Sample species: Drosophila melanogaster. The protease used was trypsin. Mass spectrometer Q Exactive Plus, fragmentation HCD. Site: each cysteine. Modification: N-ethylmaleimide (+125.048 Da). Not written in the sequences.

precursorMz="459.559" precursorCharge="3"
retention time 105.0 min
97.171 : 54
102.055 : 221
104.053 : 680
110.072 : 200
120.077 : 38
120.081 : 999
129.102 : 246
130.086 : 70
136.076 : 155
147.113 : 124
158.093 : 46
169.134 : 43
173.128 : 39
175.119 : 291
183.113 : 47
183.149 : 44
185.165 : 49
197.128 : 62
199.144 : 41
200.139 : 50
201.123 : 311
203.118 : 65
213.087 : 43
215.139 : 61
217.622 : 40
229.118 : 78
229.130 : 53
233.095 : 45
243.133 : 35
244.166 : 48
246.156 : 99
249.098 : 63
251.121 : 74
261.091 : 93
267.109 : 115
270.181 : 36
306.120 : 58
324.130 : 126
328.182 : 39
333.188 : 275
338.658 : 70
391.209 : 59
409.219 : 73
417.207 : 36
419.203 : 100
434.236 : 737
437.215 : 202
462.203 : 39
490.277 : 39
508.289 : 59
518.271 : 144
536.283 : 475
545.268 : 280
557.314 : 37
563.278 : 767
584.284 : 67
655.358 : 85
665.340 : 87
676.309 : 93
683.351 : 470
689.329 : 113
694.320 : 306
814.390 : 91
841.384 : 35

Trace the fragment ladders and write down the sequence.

The 3+ precursor ion, m/z 459.559, has neutral mass 1375.655 Da.

y ladder from the C-terminus, baseline water + proton = 19.018:
y1 175.119: +156.101 = R
y2 246.156: +71.037 = A
y3 333.188: +87.032 = S
y4 434.236: +101.048 = T
y5 563.278: +129.042 = E
y6 694.320: +131.042 = M
y7 841.384: +147.064 = F
Step from the final y ion to the whole peptide (MH+): 535.28 = a gap, not read here

The b-ion series, read from the N-terminus, with a start of 1.007 (one proton):
b2 267.109: +266.102 = a gap that could be E + H
b3 324.130: +57.021 = G
b4 437.215: +113.085 = L/I
b5 536.283: +99.068 = V
b6 683.351: +147.068 = F
b7 814.390: +131.039 = M

Result: <gap 266.102>GLVFMETSAR, incomplete where a mass is shown. I and L are not distinguished.

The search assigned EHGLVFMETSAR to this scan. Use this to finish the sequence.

EH weighs 266.102, for the gap of 266.102.
Whole peptide: calculated 1375.655 Da, measured 1375.655.

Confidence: 99%
Labelled peaks: 175.12 [y1]; 246.16 [y2]; 333.19 [y3]; 434.24 [y4]; 217.62 [y4++]; 563.28 [y5]; 694.32 [y6]; 841.38 [y7]; 267.11 [b2]; 324.13 [b3]; 437.22 [b4]; 536.28 [b5]; 683.35 [b6]; 814.39 [b7]; 158.09 [y1-NH3]; 229.13 [y2-NH3]; 417.21 [y4-NH3]; 545.27 [y5-H2O]; 676.31 [y6-H2O]; 338.66 [y6-H2O++]; 249.10 [b2-H2O]; 306.12 [b3-H2O]; 419.20 [b4-H2O]; 518.27 [b5-H2O]; 665.34 [b6-H2O]; 102.06 [a1]; 409.22 [a4]; 508.29 [a5]; 655.36 [a6]; 233.10 [internal-ME-CO]; 261.09 [internal-ME]; 270.18 [internal-GLV]; 104.05 [imm. M]; 110.07 [imm. H]; 120.08 [imm. F]